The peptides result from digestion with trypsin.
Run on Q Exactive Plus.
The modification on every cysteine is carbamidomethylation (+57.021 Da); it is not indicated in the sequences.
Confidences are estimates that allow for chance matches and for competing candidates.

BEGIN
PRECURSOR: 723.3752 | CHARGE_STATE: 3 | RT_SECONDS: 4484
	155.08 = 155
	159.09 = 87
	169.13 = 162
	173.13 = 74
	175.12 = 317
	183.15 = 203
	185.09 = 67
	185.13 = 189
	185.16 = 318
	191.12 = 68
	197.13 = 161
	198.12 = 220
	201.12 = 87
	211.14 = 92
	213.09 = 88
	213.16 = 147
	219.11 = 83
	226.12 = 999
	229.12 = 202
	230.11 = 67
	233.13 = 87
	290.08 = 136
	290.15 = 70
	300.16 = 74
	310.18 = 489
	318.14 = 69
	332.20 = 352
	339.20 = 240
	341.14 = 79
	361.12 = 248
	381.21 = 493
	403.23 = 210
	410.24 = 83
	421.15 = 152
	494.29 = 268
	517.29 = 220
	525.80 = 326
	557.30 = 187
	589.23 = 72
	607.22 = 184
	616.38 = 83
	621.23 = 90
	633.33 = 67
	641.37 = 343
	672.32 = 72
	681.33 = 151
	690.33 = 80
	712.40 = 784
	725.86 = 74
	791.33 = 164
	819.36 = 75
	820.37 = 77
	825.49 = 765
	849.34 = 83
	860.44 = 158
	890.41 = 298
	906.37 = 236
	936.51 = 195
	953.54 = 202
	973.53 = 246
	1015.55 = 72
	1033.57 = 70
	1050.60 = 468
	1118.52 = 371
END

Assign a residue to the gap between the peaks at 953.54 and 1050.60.
The spacing of 97.06 matches proline (P), whose residue mass is 97.05.

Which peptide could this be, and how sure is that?
#1 VLGPYCEALDPQLAFIAYK [0.99]

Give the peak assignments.
mz,ion
155.08,internal GP
185.09,internal DP-CO
185.13,internal AL
185.16,a2
191.12,internal AF-CO
198.12,internal PQ-CO
201.12,internal LD-CO
213.09,internal DP
213.16,b2
219.11,internal AF
226.12,internal PQ
229.12,internal LD
290.08,internal CE
300.16,internal ALD
310.18,y2
318.14,internal GPY
332.20,internal LAF
339.20,internal PQL
341.14,internal DPQ
361.12,internal CEA
381.21,y3
403.23,internal AFIA
410.24,internal PQLA
421.15,internal PYC
494.29,y4
517.29,y9-NH3^2
525.80,y9^2
557.30,internal PQLAF
621.23,internal PYCEA
641.37,y5
690.33,b6
712.40,y6
819.36,b7
820.37,b7 M+1
825.49,y7
890.41,b8
936.51,y8-NH3
953.54,y8
1033.57,y9-NH3
1050.60,y9
1118.52,b10